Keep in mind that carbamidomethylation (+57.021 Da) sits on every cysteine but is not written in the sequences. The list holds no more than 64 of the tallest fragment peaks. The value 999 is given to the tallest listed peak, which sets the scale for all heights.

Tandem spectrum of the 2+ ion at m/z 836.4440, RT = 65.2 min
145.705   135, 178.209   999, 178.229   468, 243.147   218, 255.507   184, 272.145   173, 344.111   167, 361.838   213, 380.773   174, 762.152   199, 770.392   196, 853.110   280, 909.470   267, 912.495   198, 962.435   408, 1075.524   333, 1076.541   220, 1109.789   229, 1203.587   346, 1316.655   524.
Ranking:
1) IK[GG]LQIWDTAGQER (moderate)
2) IK[GG]IQLWDTAGQER (very weak)
3) IK[GG]LQLWDTAGQER (very weak)
The sequence fits with Ile and with Leu.
Precursor neutral mass: 1670.873 Da
Ions assigned for the leading candidate: 962.44 (y8), 1075.52 (y9), 1203.59 (y10), 1316.66 (y11)

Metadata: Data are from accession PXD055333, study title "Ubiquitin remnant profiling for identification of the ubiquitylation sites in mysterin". The sample comes from Homo sapiens. Enzyme used for proteolysis: trypsin. Precursors were fragmented using HCD; instrument: Orbitrap Fusion Lumos.